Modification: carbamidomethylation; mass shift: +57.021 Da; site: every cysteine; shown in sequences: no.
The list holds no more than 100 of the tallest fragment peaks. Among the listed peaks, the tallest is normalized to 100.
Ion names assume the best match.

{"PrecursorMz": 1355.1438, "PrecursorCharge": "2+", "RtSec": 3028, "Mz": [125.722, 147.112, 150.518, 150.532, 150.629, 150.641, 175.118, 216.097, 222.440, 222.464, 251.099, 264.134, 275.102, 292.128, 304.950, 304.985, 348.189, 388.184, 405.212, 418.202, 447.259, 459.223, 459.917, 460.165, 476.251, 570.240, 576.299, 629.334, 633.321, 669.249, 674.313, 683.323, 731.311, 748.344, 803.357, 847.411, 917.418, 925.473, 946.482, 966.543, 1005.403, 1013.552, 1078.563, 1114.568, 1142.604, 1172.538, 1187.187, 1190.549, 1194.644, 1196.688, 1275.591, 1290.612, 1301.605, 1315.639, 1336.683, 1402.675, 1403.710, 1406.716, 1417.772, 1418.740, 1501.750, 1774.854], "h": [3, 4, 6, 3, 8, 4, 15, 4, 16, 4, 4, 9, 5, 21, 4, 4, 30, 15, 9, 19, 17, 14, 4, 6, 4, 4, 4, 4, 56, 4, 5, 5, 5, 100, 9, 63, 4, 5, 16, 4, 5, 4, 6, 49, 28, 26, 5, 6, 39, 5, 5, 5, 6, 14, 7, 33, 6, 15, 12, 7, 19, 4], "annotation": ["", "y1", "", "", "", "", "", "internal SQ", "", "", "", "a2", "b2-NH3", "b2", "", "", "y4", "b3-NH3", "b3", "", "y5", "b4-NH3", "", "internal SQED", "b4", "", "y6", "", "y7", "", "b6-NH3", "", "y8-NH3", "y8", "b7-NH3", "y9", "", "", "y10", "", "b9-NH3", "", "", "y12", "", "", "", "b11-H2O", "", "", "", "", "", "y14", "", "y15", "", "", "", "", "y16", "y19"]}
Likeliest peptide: QYLASQEDSSVVSSNPAVVN[Deamidated]GEVGGSK (near certain, 99%)
Molecular formula: C113H181N31O46; Theoretical neutral mass: 2708.2777 Da; Precursor error: -1.7 ppm; Share of listed intensity explained: 63%; Neutral mass: 2708.273 Da

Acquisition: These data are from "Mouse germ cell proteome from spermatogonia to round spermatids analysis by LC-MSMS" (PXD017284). The biological material was derived from Mus musculus. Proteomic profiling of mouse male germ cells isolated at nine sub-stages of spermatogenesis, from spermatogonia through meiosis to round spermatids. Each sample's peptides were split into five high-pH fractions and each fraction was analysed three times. Sample conditions: material: male germ cells; fraction: fraction 1. The protease used was trypsin. Fragmentation by HCD; spectra measured on Q Exactive HF.